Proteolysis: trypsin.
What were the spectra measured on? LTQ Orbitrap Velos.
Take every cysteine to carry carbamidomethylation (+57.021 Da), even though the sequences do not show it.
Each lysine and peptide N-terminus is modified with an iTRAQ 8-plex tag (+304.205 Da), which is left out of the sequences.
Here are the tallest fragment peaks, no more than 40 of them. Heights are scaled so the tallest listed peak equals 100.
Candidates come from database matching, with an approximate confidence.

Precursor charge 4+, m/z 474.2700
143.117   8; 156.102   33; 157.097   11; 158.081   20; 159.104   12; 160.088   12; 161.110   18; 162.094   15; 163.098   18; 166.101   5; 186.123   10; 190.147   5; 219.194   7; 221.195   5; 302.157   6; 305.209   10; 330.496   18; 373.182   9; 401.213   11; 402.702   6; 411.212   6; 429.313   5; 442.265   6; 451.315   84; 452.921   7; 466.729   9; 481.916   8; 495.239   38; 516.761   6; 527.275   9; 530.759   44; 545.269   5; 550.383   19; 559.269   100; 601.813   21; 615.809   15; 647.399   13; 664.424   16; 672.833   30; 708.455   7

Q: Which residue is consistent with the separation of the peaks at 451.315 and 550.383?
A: The step is 99.068; valine (V) has residue mass 99.068 and matches it.

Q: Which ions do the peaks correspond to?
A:
intact tag 305.209
b5 2+ 402.702
b1 442.265
y1 451.315
b6 2+ 466.729
b7 2+ 495.239
b8 2+ 530.759
y2 550.383
b9 2+ 559.269
b10 2+ 615.809
y3-NH3 647.399
y3 664.424
b11 2+ 672.833

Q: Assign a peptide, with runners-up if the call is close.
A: HSAGM(+15.99)QGAGINVK (90%)

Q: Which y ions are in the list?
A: y1, y2 and y3.

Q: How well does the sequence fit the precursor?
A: The error is +8.3 ppm relative to the theoretical m/z of 474.2661.

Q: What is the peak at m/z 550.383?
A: For m/z 550.383, the assignment is y2: the last 2 residues (VK), charge 1+.

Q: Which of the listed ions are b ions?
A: b1, b5, b6, b7, b8, b9, b10 and b11.